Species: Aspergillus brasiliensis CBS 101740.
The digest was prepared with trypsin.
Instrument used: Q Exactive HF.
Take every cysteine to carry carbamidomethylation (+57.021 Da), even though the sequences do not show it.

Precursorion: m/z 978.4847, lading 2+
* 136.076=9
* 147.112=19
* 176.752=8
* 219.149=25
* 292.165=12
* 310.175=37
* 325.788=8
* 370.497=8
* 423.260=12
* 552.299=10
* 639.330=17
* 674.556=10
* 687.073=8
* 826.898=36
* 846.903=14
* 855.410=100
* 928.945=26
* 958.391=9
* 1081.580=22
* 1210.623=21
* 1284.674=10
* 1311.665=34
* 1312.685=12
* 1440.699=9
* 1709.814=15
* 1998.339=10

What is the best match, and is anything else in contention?
VFGPDETESNKLSEIYK
ID confidence: 99%

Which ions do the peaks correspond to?
147.112,y1
310.175,y2
423.260,y3
552.299,y4
639.330,y5
1081.580,y9
1210.623,y10
1311.665,y11
1440.699,y12
826.898,y14(2+)
1709.814,y15
855.410,y15(2+)
928.945,y16(2+)
292.165,y2-H2O
846.903,y15-NH3(2+)
219.149,a2
136.076,imm(Y)